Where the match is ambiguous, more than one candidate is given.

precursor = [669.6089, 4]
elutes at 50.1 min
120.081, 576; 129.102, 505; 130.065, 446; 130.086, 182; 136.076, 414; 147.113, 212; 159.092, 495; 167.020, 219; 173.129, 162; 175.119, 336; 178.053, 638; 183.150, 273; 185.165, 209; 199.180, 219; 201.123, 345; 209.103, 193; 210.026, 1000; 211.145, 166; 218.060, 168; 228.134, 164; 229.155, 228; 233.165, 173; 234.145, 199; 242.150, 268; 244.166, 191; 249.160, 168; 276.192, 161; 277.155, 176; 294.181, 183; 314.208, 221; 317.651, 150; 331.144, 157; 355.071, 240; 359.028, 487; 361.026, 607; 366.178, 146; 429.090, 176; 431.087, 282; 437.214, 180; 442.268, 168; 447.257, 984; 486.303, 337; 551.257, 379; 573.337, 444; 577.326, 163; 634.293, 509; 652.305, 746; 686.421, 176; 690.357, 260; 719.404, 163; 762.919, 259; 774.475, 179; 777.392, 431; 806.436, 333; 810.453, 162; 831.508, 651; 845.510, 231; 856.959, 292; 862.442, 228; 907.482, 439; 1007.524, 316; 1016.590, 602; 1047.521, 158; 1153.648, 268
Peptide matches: {"HADINTPLTTSSGNLHGQPVSFLLR": "high, 99%"}
Modifications: none; Formula: C117H187N35O37; Monoisotopic mass: 2674.3827 Da; Mass error: +8.9 ppm; Intensity explained: 33%; Bond coverage: 13 of 24; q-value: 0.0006; From protein: Arginase-2, mitochondrial (ARG2, P78540); Protein positions: 145-169; Protein's organism: Homo sapiens; Neutral mass: 2674.406 Da; Termini: one end was not made by the enzyme
Fragment annotation: imm F = 120.081; y1 = 175.119; b2 = 209.103; b6-H2O²⁺ = 317.651; b7-H2O²⁺ = 366.178; b4 = 437.214; b5 = 551.257; y10²⁺ = 577.326; b6-H2O = 634.293; b6 = 652.305; y13²⁺ = 719.404; y14²⁺ = 762.919; y15²⁺ = 806.436; y7 = 831.508; y16²⁺ = 856.959; b8 = 862.442; y17²⁺ = 907.482; y9 = 1016.590; y10 = 1153.648

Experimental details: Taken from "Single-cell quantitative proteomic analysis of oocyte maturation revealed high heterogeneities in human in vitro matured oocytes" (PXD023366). The material is from Homo sapiens. The protease used was trypsin. Spectra from Q Exactive HF, fragmentation method HCD.